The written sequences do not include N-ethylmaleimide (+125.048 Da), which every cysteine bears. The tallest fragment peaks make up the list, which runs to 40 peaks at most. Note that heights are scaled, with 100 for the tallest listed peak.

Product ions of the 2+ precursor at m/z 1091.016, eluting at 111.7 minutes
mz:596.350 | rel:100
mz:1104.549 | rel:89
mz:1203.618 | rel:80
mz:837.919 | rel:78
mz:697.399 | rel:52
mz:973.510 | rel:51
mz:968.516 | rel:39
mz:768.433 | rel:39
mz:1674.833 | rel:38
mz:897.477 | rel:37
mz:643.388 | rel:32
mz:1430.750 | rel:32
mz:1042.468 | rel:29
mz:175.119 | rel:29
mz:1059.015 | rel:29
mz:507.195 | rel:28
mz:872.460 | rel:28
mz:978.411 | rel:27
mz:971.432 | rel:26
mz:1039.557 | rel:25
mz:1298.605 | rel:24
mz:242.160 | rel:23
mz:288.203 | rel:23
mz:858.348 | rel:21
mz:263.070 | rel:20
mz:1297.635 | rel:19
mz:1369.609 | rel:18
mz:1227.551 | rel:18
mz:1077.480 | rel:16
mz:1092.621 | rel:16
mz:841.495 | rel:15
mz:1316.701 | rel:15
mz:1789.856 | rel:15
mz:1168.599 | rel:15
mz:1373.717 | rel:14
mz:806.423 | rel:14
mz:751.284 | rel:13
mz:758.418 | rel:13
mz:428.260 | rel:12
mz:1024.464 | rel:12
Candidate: MLM[Oxidation]DPM[Oxidation]GGIVMTNDGNAILR (0.85) or M[Oxidation]LMDPM[Oxidation]GGIVMTNDGNAILR (0.15)
Localization is not certain.
Chemical formula: C89H153N25O30S4; Calculated mass: 2180.0098 Da; Backbone bonds with an ion: 13 of 19; From protein: T-complex protein 1 subunit gamma (CCT3, P48605); Species: Drosophila melanogaster; Stretches of unproven order: M1-M3, P5-M6, G15-I18
Fragment annotation under the best match: 175.119 y1, 263.070 M[Oxidation]D internal, 288.203 y2, 507.195 b4, 643.388 y6, 751.284 b6, 758.418 y7, 837.919 y16++, 872.460 y8, 973.510 y9, 978.411 b9, 1059.015 prec-CH4SO++, 1077.480 b10, 1104.549 y10, 1203.618 y11, 1316.701 y12, 1373.717 y13, 1430.750 y14, 1674.833 y16, 1789.856 y17

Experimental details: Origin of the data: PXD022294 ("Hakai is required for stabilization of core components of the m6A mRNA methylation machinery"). The sample was taken from Drosophila melanogaster. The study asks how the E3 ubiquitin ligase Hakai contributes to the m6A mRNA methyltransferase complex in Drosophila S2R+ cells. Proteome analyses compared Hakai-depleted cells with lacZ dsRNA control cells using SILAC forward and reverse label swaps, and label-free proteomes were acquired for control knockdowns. Experimental condition: strain: S2R+; material: cells; silac mix: Hakai knockdown (heavy) vs lacZ control knockdown (light), forward. The digest was prepared with trypsin. MS/MS on Q Exactive Plus, fragmentation by HCD.